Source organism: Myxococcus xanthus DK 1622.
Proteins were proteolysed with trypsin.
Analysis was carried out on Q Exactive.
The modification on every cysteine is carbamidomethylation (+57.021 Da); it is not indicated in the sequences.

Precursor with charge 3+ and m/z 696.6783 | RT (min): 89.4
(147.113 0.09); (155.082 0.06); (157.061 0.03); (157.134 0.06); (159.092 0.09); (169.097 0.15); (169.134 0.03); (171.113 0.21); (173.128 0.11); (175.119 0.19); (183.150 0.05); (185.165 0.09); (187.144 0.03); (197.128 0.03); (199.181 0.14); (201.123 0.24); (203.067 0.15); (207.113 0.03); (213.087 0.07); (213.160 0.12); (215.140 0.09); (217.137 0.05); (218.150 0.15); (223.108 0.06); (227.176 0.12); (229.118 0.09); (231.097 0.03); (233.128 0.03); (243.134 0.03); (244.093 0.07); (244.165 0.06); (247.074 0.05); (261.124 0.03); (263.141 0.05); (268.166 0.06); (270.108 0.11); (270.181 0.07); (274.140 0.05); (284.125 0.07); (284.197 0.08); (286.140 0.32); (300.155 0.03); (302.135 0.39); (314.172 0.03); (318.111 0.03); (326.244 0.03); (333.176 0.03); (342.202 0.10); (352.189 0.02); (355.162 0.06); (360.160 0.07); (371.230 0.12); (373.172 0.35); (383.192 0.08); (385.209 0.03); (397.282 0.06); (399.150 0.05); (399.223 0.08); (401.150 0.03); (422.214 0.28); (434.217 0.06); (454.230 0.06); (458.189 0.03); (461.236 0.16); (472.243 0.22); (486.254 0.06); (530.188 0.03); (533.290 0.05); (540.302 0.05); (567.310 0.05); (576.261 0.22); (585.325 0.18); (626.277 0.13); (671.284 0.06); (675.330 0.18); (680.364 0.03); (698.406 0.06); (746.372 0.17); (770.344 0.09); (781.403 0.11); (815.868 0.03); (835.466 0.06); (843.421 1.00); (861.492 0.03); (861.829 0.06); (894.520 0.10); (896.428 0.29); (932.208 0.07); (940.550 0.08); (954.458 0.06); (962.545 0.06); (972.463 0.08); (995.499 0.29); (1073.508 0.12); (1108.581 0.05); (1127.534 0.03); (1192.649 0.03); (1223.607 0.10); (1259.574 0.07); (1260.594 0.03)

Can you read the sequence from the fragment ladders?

A precursor at m/z 696.6783 with charge 3+ means a neutral mass of 2087.013 Da.

The y-ion series, read from the C-terminus, with a start of 19.018 (water plus a proton):
y1 147.113: +128.095 = K
y2 218.150: +71.037 = A
y3 333.176: +115.026 = D
y4 461.236: +128.060 = Q
y5 576.261: +115.025 = D
y6 675.330: +99.069 = V
y7 746.372: +71.042 = A
y8 843.421: +97.049 = P
y9 972.463: +129.042 = E
y10 1073.508: +101.045 = T
y(n) 1259.574: +186.066 = a gap, perhaps W, or A + D, or E + G
End of the y ladder to MH+: 828.45 = residues left unassigned

The b ladder begins at 1.007 (a proton) and is read from the N-terminus:
b2 203.067: +202.060 = a gap, perhaps A + M, or D + S
b3 302.135: +99.068 = V
b4 373.172: +71.037 = A
b5 472.243: +99.071 = V
b6 585.325: +113.082 = L/I
b7 698.406: +113.081 = L/I

Across the two ladders, b 698.406 to the complement of y 1259.574: 131.05 = M

These singly charged ions give only part of the sequence: (202.060 Da)VAVLLM(186.066 Da)TEPAVDQDAK. L = Leu or Ile.

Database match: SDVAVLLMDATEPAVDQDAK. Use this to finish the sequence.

SD weighs 202.059, for the gap of 202.060.
DA weighs 186.064, for the gap of 186.066.
Calculated mass 2087.009 Da; observed 2087.013 Da.

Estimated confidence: secure, 99%
Annotation: {"843.421": "y8", "302.135": "b3", "373.172": "b4", "286.140": "internal-DVA", "422.214": "y8++", "201.123": "y2-NH3", "472.243": "b5", "576.261": "y5", "171.113": "internal-VA", "675.330": "y6", "585.325": "b6", "746.372": "y7", "461.236": "y4", "169.097": "internal-PA", "203.067": "b2", "218.150": "y2", "199.181": "internal-LL-CO", "626.277": "internal-PAVDQD", "213.160": "internal-VL", "227.176": "internal-LL", "1073.508": "y10", "147.113": "y1", "185.165": "internal-VL-CO", "284.197": "internal-AVL", "383.192": "internal-PAVD", "972.463": "y9", "360.160": "internal-LMD", "213.087": "internal-TE-H2O", "1259.574": "y12", "270.181": "internal-VAV", "284.125": "b3-H2O", "244.093": "internal-DQ", "698.406": "b7", "454.230": "b5-H2O", "397.282": "internal-AVLL", "355.162": "b4-H2O", "268.166": "internal-PAV", "954.458": "y9-H2O", "567.310": "b6-H2O", "274.140": "a3", "247.074": "internal-MD", "318.111": "internal-MDA", "333.176": "y3", "231.097": "internal-TE", "458.189": "internal-VDQD", "326.244": "internal-VLL", "385.209": "internal-DVAV"}